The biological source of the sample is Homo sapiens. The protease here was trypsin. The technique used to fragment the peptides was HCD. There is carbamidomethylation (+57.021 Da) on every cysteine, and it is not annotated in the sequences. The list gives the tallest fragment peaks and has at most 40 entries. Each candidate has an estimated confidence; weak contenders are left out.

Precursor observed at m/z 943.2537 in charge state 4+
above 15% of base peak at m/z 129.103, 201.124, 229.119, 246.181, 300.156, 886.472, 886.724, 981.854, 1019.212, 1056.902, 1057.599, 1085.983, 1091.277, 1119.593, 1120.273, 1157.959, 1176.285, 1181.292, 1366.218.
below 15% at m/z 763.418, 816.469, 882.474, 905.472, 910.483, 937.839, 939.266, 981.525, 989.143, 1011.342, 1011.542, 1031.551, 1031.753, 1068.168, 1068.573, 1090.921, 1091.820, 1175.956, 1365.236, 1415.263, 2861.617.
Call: VEANSTLLNVHIVFEGEKEFDQNVKLWGVIDVK
Confidence: 90%
Theoretical neutral mass: 3768.9727 Da
Precursor mass error: +3.5 ppm
Share of listed intensity explained: 53%
Identified fragments:
b2: 229.119
a2: 201.124
y15-H2O(2+): 886.472
y2: 246.181
y31(3+): 1181.292
y25(3+)+i: 981.854
y29(3+): 1119.593
y1-H2O: 129.103
b3: 300.156
y26(3+): 1019.212
y27(3+): 1056.902
y25(3+): 981.525
y23(3+): 910.483
y7: 816.469
y23(2+): 1365.236